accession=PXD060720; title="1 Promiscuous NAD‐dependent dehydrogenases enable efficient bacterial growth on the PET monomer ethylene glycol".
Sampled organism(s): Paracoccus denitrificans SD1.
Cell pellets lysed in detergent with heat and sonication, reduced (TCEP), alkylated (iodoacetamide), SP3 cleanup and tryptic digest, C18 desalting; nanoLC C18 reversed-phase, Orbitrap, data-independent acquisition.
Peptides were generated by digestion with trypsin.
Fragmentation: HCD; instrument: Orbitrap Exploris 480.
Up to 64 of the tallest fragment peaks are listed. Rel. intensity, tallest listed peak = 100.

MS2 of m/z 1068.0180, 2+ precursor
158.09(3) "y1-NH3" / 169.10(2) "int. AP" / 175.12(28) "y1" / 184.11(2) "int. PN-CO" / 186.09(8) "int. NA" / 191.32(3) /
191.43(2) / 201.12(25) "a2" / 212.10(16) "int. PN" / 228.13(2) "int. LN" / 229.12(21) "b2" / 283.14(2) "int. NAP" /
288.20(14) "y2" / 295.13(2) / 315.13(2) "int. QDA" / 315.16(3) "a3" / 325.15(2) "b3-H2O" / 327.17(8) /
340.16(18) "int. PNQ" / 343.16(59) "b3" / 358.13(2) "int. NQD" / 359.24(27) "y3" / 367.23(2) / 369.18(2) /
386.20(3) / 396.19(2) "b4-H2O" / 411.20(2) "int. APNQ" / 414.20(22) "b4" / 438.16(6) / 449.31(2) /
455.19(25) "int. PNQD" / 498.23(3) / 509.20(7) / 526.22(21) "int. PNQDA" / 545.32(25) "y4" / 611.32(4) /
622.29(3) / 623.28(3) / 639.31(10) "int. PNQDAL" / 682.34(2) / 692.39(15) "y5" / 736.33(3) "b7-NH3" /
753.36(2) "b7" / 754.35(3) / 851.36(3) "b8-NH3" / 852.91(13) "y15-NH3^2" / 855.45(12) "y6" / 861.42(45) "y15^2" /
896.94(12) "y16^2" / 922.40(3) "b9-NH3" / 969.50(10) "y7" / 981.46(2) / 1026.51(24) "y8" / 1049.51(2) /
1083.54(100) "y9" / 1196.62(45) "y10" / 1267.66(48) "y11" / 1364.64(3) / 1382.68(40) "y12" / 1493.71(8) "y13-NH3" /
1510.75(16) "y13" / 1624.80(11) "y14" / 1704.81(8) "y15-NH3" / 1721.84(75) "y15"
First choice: DLNAPNQDALGGNYFWALR (99%)
Mods: none | Molecular formula: C96H139N27O29 | Backbone bonds with an ion: 17 of 18 | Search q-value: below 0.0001 | Taxon: Paracoccus denitrificans | Observed mass: 2134.021 Da | Residues whose order the peaks leave open: D1-L2